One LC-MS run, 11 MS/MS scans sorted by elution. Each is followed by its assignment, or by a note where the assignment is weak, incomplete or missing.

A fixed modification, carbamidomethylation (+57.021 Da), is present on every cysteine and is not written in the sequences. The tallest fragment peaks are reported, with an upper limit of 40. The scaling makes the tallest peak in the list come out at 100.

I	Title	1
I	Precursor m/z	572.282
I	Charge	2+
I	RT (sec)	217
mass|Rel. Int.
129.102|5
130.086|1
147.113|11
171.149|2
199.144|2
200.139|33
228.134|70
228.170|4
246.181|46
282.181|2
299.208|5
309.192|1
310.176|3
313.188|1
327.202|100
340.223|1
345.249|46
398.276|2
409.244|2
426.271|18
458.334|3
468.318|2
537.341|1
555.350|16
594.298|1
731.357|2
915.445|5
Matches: none found

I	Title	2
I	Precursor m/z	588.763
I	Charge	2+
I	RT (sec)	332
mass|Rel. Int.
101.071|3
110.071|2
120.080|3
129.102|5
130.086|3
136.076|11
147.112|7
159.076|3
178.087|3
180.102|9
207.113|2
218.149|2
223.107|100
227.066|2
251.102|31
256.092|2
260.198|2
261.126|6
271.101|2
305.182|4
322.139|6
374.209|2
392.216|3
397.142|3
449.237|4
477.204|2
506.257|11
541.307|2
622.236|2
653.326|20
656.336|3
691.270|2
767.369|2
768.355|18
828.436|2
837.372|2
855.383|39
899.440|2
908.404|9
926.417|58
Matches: no reliable match

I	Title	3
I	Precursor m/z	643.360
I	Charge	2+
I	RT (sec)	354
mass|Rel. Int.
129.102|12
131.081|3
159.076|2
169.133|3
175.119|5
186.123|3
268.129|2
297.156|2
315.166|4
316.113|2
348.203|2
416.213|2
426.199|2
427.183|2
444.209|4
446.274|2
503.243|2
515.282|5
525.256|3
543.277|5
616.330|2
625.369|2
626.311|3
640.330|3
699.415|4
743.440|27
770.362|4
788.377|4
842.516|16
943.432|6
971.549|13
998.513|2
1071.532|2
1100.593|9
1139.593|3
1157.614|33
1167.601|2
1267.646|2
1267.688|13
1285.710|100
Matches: no confident match

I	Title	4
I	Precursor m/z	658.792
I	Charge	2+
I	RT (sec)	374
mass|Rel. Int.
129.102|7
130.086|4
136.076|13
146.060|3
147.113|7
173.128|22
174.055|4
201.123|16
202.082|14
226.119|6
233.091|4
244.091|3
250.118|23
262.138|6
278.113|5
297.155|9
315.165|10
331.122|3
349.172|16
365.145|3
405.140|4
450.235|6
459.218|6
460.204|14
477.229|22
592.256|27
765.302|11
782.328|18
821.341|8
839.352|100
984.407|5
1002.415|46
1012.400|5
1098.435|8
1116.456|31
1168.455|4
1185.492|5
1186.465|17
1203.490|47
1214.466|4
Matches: no reliable match

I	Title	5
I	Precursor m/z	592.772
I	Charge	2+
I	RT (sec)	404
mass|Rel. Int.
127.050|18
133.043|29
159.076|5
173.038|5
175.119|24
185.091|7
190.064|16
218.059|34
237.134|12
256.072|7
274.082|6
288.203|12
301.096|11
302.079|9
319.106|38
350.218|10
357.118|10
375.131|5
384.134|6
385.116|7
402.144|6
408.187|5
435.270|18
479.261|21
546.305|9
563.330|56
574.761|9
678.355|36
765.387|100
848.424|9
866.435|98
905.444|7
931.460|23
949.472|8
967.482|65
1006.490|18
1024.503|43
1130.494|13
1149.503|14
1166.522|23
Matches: unidentified

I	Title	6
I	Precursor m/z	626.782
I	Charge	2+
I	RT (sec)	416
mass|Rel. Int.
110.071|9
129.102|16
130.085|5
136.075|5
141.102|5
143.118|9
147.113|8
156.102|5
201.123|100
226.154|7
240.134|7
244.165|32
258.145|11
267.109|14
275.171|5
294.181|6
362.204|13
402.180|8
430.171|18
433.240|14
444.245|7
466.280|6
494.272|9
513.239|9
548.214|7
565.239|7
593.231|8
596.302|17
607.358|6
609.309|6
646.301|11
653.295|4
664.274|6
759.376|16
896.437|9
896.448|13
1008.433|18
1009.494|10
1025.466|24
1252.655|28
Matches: none found

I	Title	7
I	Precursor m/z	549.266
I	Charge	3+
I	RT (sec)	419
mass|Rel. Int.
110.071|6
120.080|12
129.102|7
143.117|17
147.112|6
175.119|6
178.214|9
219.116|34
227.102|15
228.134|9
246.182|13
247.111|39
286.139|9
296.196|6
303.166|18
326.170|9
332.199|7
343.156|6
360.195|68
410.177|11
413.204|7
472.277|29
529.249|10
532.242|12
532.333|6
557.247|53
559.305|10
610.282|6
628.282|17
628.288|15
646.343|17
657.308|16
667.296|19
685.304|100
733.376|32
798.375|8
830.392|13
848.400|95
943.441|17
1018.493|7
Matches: not identified

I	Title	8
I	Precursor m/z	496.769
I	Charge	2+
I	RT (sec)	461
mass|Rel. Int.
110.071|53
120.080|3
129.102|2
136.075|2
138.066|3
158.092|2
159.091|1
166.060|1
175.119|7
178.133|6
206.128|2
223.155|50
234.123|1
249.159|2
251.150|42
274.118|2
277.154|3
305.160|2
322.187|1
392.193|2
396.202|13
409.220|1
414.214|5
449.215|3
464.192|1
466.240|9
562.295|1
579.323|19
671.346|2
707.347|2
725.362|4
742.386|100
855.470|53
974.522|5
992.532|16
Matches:
1) LHYKEFR (prob. 45%)
2) HLYKEFR (prob. 10%)
Two adjacent residues could be the other way round.
Fragment ions for the first candidate:
175.119	y1+
322.187	y2+
579.323	y4+
742.386	y5+
251.150	b2+
414.214	b3+
671.346	b5+
158.092	y1-NH3+
305.160	y2-NH3+
562.295	y4-NH3+
725.362	y5-NH3+
396.202	b3-H2O+
223.155	a2+
992.532	prec+
110.071	imm(H)
120.080	imm(F)
136.075	imm(Y)

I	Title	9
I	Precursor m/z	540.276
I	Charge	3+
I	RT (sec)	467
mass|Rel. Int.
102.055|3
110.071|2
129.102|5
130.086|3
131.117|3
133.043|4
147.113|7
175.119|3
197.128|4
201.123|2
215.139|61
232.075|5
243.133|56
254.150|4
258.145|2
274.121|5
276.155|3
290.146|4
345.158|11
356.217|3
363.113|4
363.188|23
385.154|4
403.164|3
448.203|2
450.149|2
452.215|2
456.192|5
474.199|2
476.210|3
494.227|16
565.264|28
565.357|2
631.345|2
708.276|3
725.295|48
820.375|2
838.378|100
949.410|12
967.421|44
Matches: unknown

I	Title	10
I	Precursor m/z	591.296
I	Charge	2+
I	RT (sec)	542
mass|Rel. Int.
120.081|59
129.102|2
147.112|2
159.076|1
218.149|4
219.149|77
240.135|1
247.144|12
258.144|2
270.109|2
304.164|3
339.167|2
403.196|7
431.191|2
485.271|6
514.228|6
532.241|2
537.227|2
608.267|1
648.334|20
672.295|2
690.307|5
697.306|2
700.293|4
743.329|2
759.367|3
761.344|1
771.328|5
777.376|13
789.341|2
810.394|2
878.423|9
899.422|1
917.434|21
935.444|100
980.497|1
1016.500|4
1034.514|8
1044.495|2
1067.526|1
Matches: none found

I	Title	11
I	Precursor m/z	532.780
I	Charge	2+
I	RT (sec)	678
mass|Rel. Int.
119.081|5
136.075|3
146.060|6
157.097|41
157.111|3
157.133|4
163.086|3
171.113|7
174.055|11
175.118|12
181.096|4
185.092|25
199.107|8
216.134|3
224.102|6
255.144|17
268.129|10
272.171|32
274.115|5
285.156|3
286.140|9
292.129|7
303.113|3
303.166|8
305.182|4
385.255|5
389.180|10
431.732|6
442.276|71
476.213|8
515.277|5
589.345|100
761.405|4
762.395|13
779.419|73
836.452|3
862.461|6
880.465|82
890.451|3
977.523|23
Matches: unassigned

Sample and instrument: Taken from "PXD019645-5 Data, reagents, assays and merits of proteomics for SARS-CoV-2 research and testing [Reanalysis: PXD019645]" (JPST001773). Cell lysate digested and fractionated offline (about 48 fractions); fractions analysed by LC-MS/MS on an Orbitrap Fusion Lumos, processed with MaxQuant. Enzyme used for proteolysis: trypsin. Acquisition was done on Orbitrap Fusion Lumos.